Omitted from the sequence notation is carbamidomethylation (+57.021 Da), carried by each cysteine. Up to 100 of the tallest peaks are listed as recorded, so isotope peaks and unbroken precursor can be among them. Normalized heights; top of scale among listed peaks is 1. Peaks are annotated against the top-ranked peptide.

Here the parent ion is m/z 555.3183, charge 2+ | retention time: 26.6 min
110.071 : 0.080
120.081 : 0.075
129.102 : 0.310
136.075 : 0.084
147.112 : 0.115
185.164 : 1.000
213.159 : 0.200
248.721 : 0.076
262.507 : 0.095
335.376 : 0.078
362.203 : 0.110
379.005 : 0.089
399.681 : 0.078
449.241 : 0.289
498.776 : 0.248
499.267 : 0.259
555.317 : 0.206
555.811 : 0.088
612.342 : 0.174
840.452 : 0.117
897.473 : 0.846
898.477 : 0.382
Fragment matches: 185.164 [a(2)], 897.473 [y(9)], 898.477 [y(9) iso1], 129.102 [y(1)-H2O], 449.241 [y(9)^2], 499.267 [y(5)], 498.776 [y(10)^2], 555.317 [precursor^2], 213.159 [b(2)], 612.342 [y(6)], 840.452 [y(8)], 147.112 [y(1)], 362.203 [y(4)], 110.071 [immonium H]
Best candidate: LVGDILHGTGK
Confidence in the match: 99%
Molecular formula: C49H84N14O15; Intensity explained: 87%; Bonds covered: 7 of 10; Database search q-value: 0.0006; Residues the ladder does not order: D4-I5, G8-G10

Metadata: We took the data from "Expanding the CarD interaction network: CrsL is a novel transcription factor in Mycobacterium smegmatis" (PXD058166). The sample comes from Mycolicibacterium smegmatis. The sample: material: cells; genotype: CarD-FLAG; treatment: anhydrotetracycline induction; dose: 1 ng/mL anhydrotetracycline; time: stationary phase (24 h); medium: Middlebrook 7H9 with 0.2% glycerol and 0.05% Tween 80; extract: anti-FLAG immunoprecipitation eluate. Protease used: trypsin. How were the spectra acquired? On Orbitrap Fusion Lumos, using HCD.